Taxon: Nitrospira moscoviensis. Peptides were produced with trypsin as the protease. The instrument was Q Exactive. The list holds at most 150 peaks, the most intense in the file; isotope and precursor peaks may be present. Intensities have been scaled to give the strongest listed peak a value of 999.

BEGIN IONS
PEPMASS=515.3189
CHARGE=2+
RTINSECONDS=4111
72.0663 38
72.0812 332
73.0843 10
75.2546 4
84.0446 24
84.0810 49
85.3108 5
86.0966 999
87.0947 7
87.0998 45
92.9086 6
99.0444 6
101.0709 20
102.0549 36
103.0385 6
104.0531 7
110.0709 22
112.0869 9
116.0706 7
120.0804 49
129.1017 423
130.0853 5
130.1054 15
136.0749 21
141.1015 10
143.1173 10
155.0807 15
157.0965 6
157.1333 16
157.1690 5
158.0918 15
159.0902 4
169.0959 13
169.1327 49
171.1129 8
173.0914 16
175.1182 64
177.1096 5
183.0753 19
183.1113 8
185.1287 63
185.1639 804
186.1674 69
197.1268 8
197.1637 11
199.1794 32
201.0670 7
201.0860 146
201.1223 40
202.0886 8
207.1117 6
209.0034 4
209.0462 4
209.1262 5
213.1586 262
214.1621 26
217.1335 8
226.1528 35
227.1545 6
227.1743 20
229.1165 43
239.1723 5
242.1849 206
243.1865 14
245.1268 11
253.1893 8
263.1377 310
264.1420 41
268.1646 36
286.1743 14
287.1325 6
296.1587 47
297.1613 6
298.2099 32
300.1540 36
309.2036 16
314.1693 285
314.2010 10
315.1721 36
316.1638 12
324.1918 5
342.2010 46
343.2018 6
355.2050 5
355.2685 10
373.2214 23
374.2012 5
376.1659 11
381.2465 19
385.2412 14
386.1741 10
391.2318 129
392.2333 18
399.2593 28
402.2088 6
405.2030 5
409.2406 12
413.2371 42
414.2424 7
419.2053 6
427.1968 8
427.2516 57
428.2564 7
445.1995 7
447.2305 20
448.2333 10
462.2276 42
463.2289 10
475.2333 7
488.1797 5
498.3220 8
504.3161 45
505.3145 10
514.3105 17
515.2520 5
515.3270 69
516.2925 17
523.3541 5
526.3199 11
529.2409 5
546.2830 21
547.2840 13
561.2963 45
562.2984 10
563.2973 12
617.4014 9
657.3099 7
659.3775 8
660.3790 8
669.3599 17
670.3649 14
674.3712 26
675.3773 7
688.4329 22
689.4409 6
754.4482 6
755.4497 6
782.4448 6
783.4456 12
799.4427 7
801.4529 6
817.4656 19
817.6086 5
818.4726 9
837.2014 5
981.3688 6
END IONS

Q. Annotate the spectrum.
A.
y2: 263.1377
y3: 391.2318
y4: 504.3161
y5: 617.4014
y5²⁺: 309.2036
y6: 688.4329
y7²⁺: 409.2406
b2: 213.1586
b3: 342.2010
b4: 413.2371
b5: 526.3199
y2-H2O: 245.1268
y3-H2O: 373.2214
y3-NH3: 374.2012
b3-H2O: 324.1918
a2: 185.1639
a3: 314.2010
a4: 385.2412
a5: 498.3220
internal AI-CO: 157.1333
internal EA-CO: 173.0914
internal EA-H2O: 183.0753
internal AI: 185.1287
internal II-CO: 199.1794
internal EA: 201.0860
internal VE-CO: 201.1223
internal KP: 226.1528
internal II: 227.1743
internal VE: 229.1165
internal IK: 242.1849
internal EAI-H2O: 296.1587
internal AII: 298.2099
internal VEA: 300.1540
internal EAI: 314.1693
internal IIK: 355.2685
internal EAII: 427.2516
Imm-V: 72.0812
Imm-E-H2O: 84.0446
Imm-K-NH3: 84.0810
Imm-L/I: 86.0966
Imm-E: 102.0549
Imm-F: 120.0804
Imm-V 13C: 73.0843
Imm-L/I 13C: 87.0998
a2 13C: 186.1674
internal EA 13C: 202.0886
b2 13C: 214.1621
internal KP 13C: 227.1545
internal IK 13C: 243.1865
y2 13C: 264.1420
internal EAI-H2O 13C: 297.1613
internal EAI 13C: 315.1721
b3 13C: 343.2018
y3 13C: 392.2333
b4 13C: 414.2424
internal EAII 13C: 428.2564
y4 13C: 505.3145
y6 13C: 689.4409

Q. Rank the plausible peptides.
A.
1) LVEAIIKPF [secure]

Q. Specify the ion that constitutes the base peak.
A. The ion observed at m/z 86.0966 is Imm-L/I. It represents the immonium ion of leucine or isoleucine.

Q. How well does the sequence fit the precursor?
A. From the calculated m/z, 515.3208, an error of -3.7 ppm follows.

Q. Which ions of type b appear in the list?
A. b2, b3, b4 and b5.